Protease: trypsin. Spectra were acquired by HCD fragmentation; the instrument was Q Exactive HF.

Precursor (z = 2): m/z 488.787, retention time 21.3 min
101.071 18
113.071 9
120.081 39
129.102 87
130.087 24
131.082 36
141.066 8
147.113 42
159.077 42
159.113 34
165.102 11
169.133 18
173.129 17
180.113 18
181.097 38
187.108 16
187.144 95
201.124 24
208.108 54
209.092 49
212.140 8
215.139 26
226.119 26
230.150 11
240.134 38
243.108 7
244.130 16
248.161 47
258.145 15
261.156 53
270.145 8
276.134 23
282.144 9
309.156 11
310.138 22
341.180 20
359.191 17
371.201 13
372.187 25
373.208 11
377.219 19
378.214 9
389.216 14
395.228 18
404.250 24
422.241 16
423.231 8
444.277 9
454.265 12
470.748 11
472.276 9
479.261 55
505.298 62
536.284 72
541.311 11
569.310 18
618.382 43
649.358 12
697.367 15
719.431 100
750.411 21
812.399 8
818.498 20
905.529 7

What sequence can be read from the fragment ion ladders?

The precursor's neutral mass is 975.559 Da, given m/z 488.787 and charge 2+.

From a start of water plus a proton (19.018), the y ions read from the C-terminal end:
y1 147.113: +128.095 = K
y2 248.161: +101.048 = T
y ion 404.250: +156.089 = a gap that may be R, or G + V (this step gives no order)
y ion 505.298: +101.048 = T
y ion 618.382: +113.084 = L/I
y ion 719.431: +101.049 = T
y ion 818.498: +99.067 = V
y ion 905.529: +87.031 = S
Step from the last y ion to MH+: 71.04 = A

b fragments, read from the N-terminus, starting with one proton (1.007):
b2 159.077: +158.070 = a gap that may be A + S, or G + T (this step gives no order)
b3 258.145: +99.068 = V
b4 359.191: +101.046 = T
b5 472.276: +113.085 = L/I

The steps fix ASVTLT[156.089 Da]TK, where a mass stands for residues that they leave open. Each L may be isoleucine.

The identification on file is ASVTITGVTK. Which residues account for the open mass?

The gap of 156.089 is GV, calculated 156.090.
Its calculated mass is 975.560 Da, and the precursor gives 975.559.

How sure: 0.99
Peak assignments: {"y7": 719.431, "y1-H2O": 129.102, "y5": 505.298, "y2": 248.161, "y6": 618.382, "b2": 159.077, "y1": 147.113, "b3-H2O": 240.134, "a2": 131.082, "y1-NH3": 130.087, "y4": 404.250, "y8": 818.498, "b4-H2O": 341.180, "b4": 359.191, "b3": 258.145, "b5-H2O": 454.265, "int(TITG)": 373.208, "a3": 230.150, "b5": 472.276, "b2-H2O": 141.066, "y9": 905.529}